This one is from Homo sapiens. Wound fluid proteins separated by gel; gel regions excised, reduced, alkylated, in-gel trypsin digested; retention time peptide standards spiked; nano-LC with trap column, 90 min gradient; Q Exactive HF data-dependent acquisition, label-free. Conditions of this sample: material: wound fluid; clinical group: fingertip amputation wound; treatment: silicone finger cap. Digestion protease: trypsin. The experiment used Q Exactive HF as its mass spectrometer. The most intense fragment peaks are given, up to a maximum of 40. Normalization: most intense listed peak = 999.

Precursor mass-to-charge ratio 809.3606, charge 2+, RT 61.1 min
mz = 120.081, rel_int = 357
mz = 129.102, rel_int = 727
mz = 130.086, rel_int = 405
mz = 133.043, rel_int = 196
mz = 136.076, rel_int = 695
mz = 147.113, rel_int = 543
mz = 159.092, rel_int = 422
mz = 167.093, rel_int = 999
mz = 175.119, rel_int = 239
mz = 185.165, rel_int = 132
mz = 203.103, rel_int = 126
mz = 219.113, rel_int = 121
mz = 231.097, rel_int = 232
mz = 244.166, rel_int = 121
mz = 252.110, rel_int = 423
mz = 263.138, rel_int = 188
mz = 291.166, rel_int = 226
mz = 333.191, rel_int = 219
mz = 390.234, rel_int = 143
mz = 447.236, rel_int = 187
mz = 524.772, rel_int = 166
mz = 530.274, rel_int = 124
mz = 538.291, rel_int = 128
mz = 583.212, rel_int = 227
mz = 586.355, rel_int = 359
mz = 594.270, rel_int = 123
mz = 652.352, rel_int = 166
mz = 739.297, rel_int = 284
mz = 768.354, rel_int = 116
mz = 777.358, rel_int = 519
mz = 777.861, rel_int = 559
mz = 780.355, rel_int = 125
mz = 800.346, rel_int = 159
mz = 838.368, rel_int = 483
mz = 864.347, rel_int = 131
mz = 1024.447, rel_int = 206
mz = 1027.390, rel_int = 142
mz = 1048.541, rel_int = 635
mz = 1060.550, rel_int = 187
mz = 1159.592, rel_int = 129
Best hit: H(+57.02)GTDDGVVWM(+15.99)NWK (60%); or (+57.02)-HGTDDGVVWM(+15.99)NWK (5%); or something else (35%)
Localization is not certain.
Neutral mass: 1616.707 Da
Explained peaks for the leading candidate: a1 at 167.093, y1-H2O at 129.102, precursor-CH4SO++ iso1 at 777.861, y1 at 147.113, precursor-CH4SO++ at 777.358, b8 at 838.368, b2 at 252.110, imm. W at 159.092, y1-NH3 at 130.086, b7 at 739.297, b5 at 583.212, y2 at 333.191, b9 at 1024.447, y3 at 447.236, precursor-H2O++ at 800.346, y5 at 780.355, y4-CH4SO at 530.274, y4 at 594.270